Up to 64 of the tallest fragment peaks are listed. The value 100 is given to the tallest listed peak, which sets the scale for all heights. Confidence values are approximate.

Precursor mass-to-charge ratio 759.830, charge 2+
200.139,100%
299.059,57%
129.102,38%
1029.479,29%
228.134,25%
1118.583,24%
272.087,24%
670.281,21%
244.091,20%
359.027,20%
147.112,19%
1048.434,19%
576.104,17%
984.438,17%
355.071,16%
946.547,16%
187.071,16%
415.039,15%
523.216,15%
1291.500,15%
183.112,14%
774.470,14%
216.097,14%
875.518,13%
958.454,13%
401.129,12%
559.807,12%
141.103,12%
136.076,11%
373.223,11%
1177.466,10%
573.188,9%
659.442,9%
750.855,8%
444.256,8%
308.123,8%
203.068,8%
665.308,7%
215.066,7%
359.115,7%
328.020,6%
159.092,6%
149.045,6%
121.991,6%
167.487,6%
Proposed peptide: NINEGGTYFDNM(+15.99)K
Match probability: 0.99
Mods: oxidation on M12; Formula: C64H95N17O24S; Calculated mass: 1517.6457 Da; Intensity explained: 43%; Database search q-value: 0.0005; Taxon: Flavobacterium johnsoniae; Neutral mass: 1517.645 Da; Residues whose order the peaks leave open: N1-I2, G5-Y8, D10-M12
Assigned peaks: 200.139 = a2; 129.102 = y1-H2O; 228.134 = b2; 670.281 = y5; 244.091 = int EGG; 147.112 = y1; 1048.434 = y9; 984.438 = y9-CH4SO; 523.216 = y4; 1291.500 = y11; 216.097 = int GGT; 136.076 = imm Y; 1177.466 = y10

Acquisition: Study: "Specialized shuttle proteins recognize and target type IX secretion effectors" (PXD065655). The sample comes from Flavobacterium johnsoniae. The sample: strain: CJ1827 (streptomycin-resistant derivative of ATCC 17061); material: cell lysate; medium: Casitone Yeast Extract (CYE); extract: anti-GFP co-immunoprecipitation after DSSO cross-linking. Digestion of the proteins employed trypsin. The instrument used was Q Exactive Plus. Processing: isotope clusters collapsed and converted to charge 1; other peaks left as measured.